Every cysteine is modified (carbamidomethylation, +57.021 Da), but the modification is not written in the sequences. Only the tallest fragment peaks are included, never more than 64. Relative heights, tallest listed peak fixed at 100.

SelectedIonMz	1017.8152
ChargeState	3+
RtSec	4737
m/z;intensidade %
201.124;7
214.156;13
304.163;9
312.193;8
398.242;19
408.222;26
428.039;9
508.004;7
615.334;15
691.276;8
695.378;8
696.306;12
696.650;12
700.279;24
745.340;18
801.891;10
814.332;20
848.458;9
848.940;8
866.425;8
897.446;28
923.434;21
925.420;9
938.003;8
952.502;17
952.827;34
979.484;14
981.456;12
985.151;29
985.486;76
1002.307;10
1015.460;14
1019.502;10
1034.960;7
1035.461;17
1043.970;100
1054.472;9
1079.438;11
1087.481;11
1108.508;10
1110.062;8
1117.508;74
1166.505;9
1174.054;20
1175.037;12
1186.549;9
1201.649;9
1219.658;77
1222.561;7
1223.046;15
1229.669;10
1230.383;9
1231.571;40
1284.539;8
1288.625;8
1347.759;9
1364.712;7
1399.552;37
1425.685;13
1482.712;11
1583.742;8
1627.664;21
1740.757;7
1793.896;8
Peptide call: KS[Phospho]QES[Phospho]LTENPSETLKPATSISSISQTK, 45% / KS[Phospho]QESLT[Phospho]ENPSETLKPATSISSISQTK, 5% / KSQES[Phospho]LT[Phospho]ENPSETLKPATSISSISQTK, 5% / other, 45%
Measured neutral mass: 3050.424 Da
Fragment ions, taking the likeliest candidate: y18++ (938.003) | precursor-H3PO4+++ (985.151) | precursor-H3PO4+++ isotope (985.486) | b9-H3PO4+ (1079.438) | y21++ (1110.062) | y12-H2O+ (1201.649) | y12+ (1219.658) | y13+ (1347.759)

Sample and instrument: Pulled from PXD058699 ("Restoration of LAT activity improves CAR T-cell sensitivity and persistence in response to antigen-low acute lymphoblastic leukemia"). Taxon: Homo sapiens. Conditions of this sample: strain: Jurkat (CD22BBz CAR clone) co-incubated with NALM6; material: cells; time: 15 min co-incubation; extract: phosphopeptides (TiO2 and Fe-NTA enrichment); fraction: high pH fraction 11. The proteins were cleaved with trypsin. Peptides were fragmented with HCD and the spectra were recorded on Q Exactive HF-X.